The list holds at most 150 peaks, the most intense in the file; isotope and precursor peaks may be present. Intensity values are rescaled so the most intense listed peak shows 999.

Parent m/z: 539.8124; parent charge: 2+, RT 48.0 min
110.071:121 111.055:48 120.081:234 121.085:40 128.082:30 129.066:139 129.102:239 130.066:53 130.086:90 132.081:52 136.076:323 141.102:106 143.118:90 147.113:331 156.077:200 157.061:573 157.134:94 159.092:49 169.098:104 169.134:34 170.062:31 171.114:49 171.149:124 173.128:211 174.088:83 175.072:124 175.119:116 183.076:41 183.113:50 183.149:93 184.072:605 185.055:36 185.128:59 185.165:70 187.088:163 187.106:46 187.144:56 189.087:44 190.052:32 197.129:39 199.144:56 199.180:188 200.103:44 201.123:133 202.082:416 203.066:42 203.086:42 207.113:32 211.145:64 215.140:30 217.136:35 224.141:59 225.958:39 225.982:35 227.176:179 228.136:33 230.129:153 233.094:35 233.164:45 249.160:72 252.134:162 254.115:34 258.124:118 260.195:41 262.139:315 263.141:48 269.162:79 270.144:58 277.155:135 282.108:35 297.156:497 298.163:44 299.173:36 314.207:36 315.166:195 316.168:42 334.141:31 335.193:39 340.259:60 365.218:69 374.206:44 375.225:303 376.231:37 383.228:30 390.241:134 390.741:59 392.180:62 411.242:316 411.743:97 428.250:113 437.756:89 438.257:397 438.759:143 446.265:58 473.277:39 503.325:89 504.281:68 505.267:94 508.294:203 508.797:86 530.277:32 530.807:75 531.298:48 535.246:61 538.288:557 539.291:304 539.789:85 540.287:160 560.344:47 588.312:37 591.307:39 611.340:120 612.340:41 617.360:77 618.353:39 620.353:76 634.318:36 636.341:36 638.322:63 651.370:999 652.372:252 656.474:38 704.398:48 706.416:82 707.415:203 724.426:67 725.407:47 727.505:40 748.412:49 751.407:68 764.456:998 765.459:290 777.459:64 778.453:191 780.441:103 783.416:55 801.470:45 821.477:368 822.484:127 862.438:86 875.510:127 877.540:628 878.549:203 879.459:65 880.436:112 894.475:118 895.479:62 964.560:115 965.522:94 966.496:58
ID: (cam)-GSLIIYLDK [75%]; none of these [25%]
Precursor neutral mass: 1077.610 Da
Ion assignments:
y5: 651.370
y6: 764.456
y7: 877.540
b2-H2O: 184.072
b3-H2O: 297.156
b2: 202.082
y1: 147.113
Imm-Y: 136.076
y2: 262.139
y3: 375.225
y6 iso1: 765.459
y5 iso1: 652.372
y1-H2O: 129.102
internal-SL-CO: 173.128
y7 iso1: 878.549
b3: 315.166
internal-LI-CO: 199.180
internal-LI: 227.176
internal-IY: 277.155
internal-IIY: 390.241
internal-SL: 201.123
b4: 428.250
internal-IYLD: 505.267
y1-NH3: 130.086
internal-LIIY: 503.325
a2: 174.088
p-H2O(2+): 530.807
internal-IY-CO: 249.160
internal-YLD: 392.180
internal-LII: 340.259
internal-SL-H2O: 183.113
y2 iso1: 263.141
b6: 704.398
p-NH3(2+): 531.298
b3 iso1: 316.168
b2 iso1: 203.086
y3 iso1: 376.231
internal-SLI: 314.207

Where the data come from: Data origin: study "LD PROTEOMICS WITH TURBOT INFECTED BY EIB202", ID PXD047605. The sample material stems from Scophthalmus maximus. Conditions of this sample: material: liver lipid droplets; time: 48 hours post-injection; treatment: PBS injection (control). Peptides were produced with trypsin as the protease. Mass spectrometer Q Exactive HF, fragmentation HCD.